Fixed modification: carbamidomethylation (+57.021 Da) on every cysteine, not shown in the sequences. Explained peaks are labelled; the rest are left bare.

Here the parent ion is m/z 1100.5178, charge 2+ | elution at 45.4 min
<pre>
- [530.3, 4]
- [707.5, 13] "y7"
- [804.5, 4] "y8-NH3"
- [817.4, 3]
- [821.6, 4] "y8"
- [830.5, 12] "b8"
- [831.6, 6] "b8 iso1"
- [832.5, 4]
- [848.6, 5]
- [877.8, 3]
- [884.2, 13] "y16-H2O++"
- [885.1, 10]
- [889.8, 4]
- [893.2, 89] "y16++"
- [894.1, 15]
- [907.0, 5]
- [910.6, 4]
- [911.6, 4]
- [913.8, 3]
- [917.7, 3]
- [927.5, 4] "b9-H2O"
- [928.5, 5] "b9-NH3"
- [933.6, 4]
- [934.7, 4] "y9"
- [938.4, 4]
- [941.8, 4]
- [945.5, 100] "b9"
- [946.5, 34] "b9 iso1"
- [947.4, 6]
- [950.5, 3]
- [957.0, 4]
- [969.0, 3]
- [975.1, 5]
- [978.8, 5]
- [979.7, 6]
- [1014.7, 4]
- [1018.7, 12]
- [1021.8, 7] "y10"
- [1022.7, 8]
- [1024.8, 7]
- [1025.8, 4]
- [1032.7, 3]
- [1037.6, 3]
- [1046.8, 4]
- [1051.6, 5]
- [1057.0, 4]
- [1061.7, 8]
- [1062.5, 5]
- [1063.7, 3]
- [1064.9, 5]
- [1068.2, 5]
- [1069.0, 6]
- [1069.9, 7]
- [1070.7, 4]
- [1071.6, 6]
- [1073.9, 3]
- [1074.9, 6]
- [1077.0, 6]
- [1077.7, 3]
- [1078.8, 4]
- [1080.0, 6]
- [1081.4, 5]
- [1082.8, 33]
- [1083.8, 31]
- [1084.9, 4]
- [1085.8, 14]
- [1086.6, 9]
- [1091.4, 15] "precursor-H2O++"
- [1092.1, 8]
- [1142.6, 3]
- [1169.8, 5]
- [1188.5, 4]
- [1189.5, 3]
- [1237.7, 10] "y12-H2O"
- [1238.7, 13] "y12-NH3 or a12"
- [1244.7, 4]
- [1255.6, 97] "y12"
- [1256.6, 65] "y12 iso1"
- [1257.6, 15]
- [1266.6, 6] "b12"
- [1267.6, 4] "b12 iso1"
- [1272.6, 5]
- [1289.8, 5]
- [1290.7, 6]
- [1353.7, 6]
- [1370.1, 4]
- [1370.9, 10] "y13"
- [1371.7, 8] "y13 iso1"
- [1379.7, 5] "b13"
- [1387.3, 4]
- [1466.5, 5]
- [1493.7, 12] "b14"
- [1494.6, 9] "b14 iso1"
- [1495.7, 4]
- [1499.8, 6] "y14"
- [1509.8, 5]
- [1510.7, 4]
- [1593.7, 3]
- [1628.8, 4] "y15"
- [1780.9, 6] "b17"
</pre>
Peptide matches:
1) GVSGDREEN(deam)SFSLNSSISSAR	near certain, 99%
Modified residues: deamidation on N9
Chemical formula: C88H142N28O38
Bonds covered: 10 of 20
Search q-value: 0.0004
Protein match: Microtubule-associated protein 2 (Map2, P20357)
Organism: Mus musculus
Observed mass: 2199.021 Da

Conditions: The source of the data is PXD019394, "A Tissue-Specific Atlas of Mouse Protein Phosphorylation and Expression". The analysed material came from Mus musculus. Recorded for this sample: run type: fraction series; material: brain; extract: whole proteome, in-gel tryptic digest; fraction: 2. The protease here was trypsin. Precursors were fragmented using CID; instrument: LTQ Orbitrap. Fragment m/z values are accurate only to about 0.5.